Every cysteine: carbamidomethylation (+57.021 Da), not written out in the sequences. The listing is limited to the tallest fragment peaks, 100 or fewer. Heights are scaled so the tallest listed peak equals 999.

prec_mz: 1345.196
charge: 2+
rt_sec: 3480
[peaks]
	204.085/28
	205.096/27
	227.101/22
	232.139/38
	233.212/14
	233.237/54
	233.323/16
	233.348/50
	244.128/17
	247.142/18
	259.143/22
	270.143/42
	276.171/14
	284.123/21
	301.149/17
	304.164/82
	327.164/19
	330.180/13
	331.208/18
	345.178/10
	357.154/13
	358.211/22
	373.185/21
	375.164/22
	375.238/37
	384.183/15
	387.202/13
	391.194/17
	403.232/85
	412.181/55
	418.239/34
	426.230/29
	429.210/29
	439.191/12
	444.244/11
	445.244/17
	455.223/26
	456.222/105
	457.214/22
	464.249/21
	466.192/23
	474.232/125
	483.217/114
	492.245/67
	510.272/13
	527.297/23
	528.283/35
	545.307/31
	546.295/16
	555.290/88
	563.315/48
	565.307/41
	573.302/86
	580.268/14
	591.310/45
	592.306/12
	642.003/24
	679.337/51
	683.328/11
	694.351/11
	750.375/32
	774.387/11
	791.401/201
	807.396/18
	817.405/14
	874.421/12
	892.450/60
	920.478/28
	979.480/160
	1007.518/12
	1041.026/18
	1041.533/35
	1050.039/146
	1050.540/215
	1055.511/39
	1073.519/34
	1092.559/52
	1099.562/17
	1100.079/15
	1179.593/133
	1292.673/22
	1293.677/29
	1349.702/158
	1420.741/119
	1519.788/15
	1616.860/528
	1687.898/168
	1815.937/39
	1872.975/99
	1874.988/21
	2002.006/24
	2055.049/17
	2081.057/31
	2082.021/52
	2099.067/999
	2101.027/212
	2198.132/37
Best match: FGVSTVPEGQAPVAGLSISTPEFSVGR
Conf.: secure, 99%
Molecular formula: C120H189N31O39
Share of listed intensity explained: 75%
Bonds covered: 24 of 26
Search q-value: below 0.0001
From protein: AHNAK nucleoprotein (AHNAK, A0A8C0MJ24)
Position in protein: 316-342
Organism: Canis lupus
Interpreted peaks: b2+ = 205.096; int PE = 227.101; y2+ = 232.139; int GVS = 244.128; a3+ = 276.171; int PEG = 284.123; b3+ = 304.164; y3+ = 331.208; int GVST = 345.178; b4-H2O+ = 373.185; b4+ = 391.194; int PEGQ = 412.181; y4+ = 418.239; a5+ = 464.249; b5-H2O+ = 474.232; int PEGQA = 483.217; b5+ = 492.245; a6+ = 563.315; y5+ = 565.307; b6-H2O+ = 573.302; int PEGQAP = 580.268; b6+ = 591.310; y6+ = 694.351; y7+ = 791.401; b8+ = 817.405; b9+ = 874.421; y8+ = 892.450; y9+ = 979.480; y21-H2O++ = 1041.026; y21-NH3++ = 1041.533; y21++ = 1050.039; y21++ 13C = 1050.540; b11-H2O+ = 1055.511; b11+ = 1073.519; y10+ = 1092.559; y22++ = 1099.562; y11+ = 1179.593; y12+ = 1292.673; y12+ 13C = 1293.677; y13+ = 1349.702; y14+ = 1420.741; y15+ = 1519.788; y16+ = 1616.860; y17+ = 1687.898; y18+ = 1815.937; y19+ = 1872.975; y20+ = 2002.006; y21-H2O+ = 2081.057; y21-NH3+ = 2082.021; y21+ = 2099.067; y22+ = 2198.132

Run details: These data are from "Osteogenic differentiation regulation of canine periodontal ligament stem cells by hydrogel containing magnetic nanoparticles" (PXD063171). Sample from Canis lupus lupus. Recorded for this sample: material: periodontal ligament stem cells. Proteolysis was carried out with trypsin. Instrument: Q Exactive.